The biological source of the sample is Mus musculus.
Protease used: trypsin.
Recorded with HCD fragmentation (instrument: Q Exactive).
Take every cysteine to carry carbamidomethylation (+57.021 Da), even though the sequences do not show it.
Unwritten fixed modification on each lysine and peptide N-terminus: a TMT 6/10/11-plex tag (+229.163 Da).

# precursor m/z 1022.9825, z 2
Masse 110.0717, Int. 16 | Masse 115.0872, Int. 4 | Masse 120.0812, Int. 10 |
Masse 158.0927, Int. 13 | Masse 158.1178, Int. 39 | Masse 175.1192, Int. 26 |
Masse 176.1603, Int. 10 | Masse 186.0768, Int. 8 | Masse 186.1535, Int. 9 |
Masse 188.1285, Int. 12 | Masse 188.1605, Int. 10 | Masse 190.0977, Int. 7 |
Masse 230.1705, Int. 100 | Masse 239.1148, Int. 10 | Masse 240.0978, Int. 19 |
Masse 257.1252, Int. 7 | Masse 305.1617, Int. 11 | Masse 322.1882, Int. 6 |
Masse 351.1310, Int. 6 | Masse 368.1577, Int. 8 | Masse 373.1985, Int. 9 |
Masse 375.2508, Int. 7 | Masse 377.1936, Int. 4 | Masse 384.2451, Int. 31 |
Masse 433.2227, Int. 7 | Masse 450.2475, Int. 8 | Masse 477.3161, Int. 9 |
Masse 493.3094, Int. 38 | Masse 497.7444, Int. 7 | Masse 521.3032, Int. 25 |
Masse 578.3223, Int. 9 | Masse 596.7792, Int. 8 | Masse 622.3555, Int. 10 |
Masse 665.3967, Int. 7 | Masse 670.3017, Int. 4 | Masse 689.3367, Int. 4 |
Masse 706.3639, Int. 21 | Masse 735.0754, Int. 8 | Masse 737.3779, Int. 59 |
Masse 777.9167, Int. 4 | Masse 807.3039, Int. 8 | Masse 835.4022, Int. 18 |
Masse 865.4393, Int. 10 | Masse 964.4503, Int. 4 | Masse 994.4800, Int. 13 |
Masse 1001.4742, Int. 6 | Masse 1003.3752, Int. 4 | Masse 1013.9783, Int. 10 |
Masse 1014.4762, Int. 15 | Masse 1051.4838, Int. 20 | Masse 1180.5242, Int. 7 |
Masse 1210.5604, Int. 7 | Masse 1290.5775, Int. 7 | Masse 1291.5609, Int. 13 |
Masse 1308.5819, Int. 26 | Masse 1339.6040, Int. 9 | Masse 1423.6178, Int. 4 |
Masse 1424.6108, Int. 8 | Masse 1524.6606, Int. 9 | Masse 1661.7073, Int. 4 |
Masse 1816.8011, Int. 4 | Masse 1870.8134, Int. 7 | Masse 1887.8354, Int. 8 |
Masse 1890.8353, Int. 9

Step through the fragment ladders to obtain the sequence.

Charge 2+ and m/z 1022.9825 put the neutral mass of the precursor at 2043.950 Da.

In the y series, reading runs from the C-terminus and begins at water plus a proton (19.018):
y1 175.1192: +156.1014 = R
y2 322.1882: +147.0690 = F
y3 450.2475: +128.0593 = Q
y5 706.3639: +256.1164 = possibly Q + Q
y6 835.4022: +129.0383 = E
y7 964.4503: +129.0481 = E
y8 1051.4838: +87.0335 = S
y9 1180.5242: +129.0404 = E
y10 1308.5819: +128.0577 = Q
y11 1423.6178: +115.0359 = D
y12 1524.6606: +101.0428 = T
y13 1661.7073: +137.0467 = H
Difference between MH+ and the last y ion: 383.25 = a gap that may be G + P, after taking off the terminal +229.16 (this step gives no order)

b series, N-terminal end first, starting from the mass of a proton (1.007):
b2 384.2451: +383.2378 = a gap that may be G + P, after taking off the terminal +229.16 (this step gives no order)
b3 521.3032: +137.0581 = H
b4 622.3555: +101.0523 = T
b5 737.3779: +115.0224 = D
b6 865.4393: +128.0614 = Q
b7 994.4800: +129.0407 = E
b9 1210.5604: +216.0804 = a gap that may be D + T, or E + S (this step gives no order)
b10 1339.6040: +129.0436 = E

What the steps support is <gap 383.2378>HTDQESEE<gap 256.1164>QFR; they leave the rest open.

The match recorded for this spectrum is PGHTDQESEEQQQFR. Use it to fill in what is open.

383.2378 Da is [+229.1629]-PG, whose residues add up to 383.237.
256.1164 Da is QQ, whose residues add up to 256.117.
Calculated mass 2043.945 Da; observed 2043.950 Da.

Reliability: 99%
Annotation: imm H 110.0717 | imm F 120.0812 | y1-NH3 158.0927 | y1 175.1192 | intact tag 230.1705 | HT internal 239.1148 | QQ internal 257.1252 | y2-NH3 305.1617 | y2 322.1882 | b2 384.2451 | y3-NH3 433.2227 | y3 450.2475 | a3 493.3094 | b7^2 497.7444 | b3 521.3032 | b9-H2O^2 596.7792 | b4 622.3555 | b10^2 670.3017 | y5-NH3 689.3367 | y5 706.3639 | b5 737.3779 | y6 835.4022 | b6 865.4393 | y7 964.4503 | b7 994.4800 | parent-H2O^2 1013.9783 | parent-NH3^2 1014.4762 | y8 1051.4838 | y9 1180.5242 | b9 1210.5604 | y10-H2O 1290.5775 | y10-NH3 1291.5609 | y10 1308.5819 | b10 1339.6040 | y11 1423.6178 | y12 1524.6606 | y13 1661.7073